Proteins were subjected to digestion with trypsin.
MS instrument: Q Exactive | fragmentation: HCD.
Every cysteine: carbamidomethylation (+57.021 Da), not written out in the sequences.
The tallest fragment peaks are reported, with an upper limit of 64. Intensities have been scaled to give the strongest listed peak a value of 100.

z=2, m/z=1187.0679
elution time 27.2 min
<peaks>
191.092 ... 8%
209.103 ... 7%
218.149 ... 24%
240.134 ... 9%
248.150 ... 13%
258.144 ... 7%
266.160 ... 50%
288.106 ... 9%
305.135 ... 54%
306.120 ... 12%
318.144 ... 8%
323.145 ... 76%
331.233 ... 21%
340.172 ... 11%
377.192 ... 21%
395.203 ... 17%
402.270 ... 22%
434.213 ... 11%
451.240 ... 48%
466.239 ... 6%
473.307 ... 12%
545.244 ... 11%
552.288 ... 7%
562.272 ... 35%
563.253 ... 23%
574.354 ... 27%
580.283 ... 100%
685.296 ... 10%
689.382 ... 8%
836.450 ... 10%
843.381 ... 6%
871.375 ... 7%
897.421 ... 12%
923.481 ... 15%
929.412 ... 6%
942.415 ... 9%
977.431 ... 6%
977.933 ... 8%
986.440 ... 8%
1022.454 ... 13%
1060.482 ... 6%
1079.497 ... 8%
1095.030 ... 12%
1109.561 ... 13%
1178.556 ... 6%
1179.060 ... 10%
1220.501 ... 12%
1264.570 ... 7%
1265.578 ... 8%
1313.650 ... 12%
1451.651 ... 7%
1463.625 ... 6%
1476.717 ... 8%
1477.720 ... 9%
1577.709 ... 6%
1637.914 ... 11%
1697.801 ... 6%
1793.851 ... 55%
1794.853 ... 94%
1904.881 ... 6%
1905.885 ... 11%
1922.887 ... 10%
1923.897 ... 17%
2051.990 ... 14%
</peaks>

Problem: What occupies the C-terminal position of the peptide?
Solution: Lysine (K)

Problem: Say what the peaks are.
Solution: b5 = 580.283; y16 13C = 1794.853; b3 = 323.145; y16 = 1793.851; b3-H2O = 305.135; internal HK = 266.160; b4 = 451.240; b5-H2O = 562.272; y6 = 574.354; y2 = 218.149; b5-NH3 = 563.253; y4 = 402.270; internal HKE-H2O = 377.192; y3 = 331.233; y17 13C = 1923.897; internal HKE = 395.203; y9 = 923.481; y10 = 1109.561; b8 = 897.421; b3-NH3 = 306.120; y5 = 473.307; y12 = 1313.650; b4-NH3 = 434.213; y17-H2O 13C = 1905.885; y8 = 836.450; precursor-NH3++ 13C = 1179.060; internal PGYYGF = 685.296; y17 = 1922.887; y13 13C = 1477.720; internal KE-H2O = 240.134; internal PGY = 318.144; b17-H2O++ 13C = 977.933; y13 = 1476.717; y7 = 689.382; b11 13C = 1265.578; b17++ = 986.440; internal AH = 209.103; internal KE = 258.144; a5 = 552.288; b11 = 1264.570; y17-H2O = 1904.881; precursor-NH3++ = 1178.556; b17-H2O++ = 977.431; b9 = 1060.482; internal AHKE = 466.239

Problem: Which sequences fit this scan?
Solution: NAHKEPGYYGFWSFDTAALAK [99%]

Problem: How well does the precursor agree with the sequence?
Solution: From the calculated m/z, 1187.0686, an error of -0.6 ppm follows.

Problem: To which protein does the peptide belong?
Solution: DUF1911 domain-containing protein (Cthe_2855, A3DJC5, Acetivibrio thermocellus), residues 203 to 223; the same sequence is also encoded elsewhere (other genes: 1).

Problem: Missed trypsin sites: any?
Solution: Missed cleavages: 1; C-terminal to K4.